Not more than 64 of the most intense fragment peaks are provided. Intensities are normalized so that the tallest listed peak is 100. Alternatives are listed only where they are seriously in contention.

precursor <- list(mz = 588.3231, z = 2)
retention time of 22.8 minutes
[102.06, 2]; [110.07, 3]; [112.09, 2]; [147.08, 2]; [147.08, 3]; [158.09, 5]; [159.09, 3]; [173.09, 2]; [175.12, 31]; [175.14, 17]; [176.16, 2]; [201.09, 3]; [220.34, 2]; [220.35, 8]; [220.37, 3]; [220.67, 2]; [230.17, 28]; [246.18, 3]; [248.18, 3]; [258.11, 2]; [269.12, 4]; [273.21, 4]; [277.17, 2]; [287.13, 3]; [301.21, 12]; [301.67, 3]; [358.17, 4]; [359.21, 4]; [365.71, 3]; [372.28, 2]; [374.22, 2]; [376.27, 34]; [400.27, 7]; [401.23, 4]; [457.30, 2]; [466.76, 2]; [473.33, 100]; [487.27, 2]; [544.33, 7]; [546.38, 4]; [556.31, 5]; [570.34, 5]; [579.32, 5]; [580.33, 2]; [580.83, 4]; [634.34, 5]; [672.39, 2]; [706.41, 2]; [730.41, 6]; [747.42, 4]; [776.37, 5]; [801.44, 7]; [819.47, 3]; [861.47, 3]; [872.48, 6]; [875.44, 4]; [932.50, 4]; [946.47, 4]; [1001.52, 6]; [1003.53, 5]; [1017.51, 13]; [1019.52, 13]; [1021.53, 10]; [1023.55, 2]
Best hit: [TMT6plex]-AVGSWAAER, probability 0.99
Precursor error: +1.6 ppm
Share of listed intensity explained: 33%
Observed mass: 1174.632 Da
Order not shown by the fragments: none
Labelled peaks: [(175.12, "y(1)"), (776.37, "y(7)"), (875.44, "y(8)"), (301.21, "b(1)"), (400.27, "b(2)"), (457.30, "b(3)"), (544.33, "b(4)"), (730.41, "b(5)"), (801.44, "b(6)"), (872.48, "b(7)"), (1001.52, "b(8)"), (158.09, "y(1)-NH3"), (287.13, "y(2)-NH3"), (358.17, "y(3)-NH3"), (273.21, "a(1)"), (372.28, "a(2)"), (579.32, "prec-H2O 2+"), (102.06, "E immonium"), (112.09, "R-NH3 immonium"), (159.09, "W immonium"), (230.17, "whole tag")]

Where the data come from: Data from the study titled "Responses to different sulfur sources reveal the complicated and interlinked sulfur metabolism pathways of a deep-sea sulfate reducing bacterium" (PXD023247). organism=Oceanidesulfovibrio marinus. Conditions of this sample: run type: fraction series; strain: CS1; material: cells. The proteins had been digested by trypsin. The measurements used Q Exactive Plus as the mass spectrometer and HCD for fragmentation.